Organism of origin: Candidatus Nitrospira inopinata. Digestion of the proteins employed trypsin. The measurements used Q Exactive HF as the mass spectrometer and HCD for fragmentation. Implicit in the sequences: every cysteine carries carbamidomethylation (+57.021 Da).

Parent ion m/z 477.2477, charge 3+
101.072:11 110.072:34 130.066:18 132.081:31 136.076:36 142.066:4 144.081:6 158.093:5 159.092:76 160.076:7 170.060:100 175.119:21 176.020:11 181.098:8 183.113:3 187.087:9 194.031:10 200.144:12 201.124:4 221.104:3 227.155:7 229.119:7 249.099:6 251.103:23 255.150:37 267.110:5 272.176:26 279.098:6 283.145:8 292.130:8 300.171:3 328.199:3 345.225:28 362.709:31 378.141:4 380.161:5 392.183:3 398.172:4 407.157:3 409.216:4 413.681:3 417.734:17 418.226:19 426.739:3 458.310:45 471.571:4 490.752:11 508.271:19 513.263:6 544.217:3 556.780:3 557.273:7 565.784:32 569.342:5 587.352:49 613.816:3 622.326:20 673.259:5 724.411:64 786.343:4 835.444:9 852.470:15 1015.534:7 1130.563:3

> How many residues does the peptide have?
A total of 11 residues.

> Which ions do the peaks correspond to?
175.119: y1
345.225: y3
458.310: y4
587.352: y5
724.411: y6
362.709: y6^2
852.470: y7
426.739: y7^2
1015.534: y8
508.271: y8^2
1130.563: y9
565.784: y9^2
622.326: y10^2
300.171: b2
158.093: y1-17
328.199: y3-17
569.342: y5-18
835.444: y7-17
417.734: y7-18^2
418.226: y7-17^2
556.780: y9-18^2
557.273: y9-17^2
613.816: y10-17^2
413.681: b6-17^2
272.176: a2
471.571: p-17^3
201.124: int LD-28
229.119: int LD
249.099: int HE-18
251.103: int DY-28
267.110: int HE
279.098: int DY
292.130: int YQ
392.183: int LDY
407.157: int DYQ
544.217: int DYQH
101.072: immonium Q
110.072: immonium H
136.076: immonium Y
159.092: immonium W

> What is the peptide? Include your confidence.
WLDYQHEIGLR
ID confidence: 0.99
Alternative assignments: n/a

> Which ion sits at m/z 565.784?
The annotation at m/z 565.784 is y9^2, which stands for the last 9 residues (DYQHEIGLR), charge 2+.

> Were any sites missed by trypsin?
Count: 0.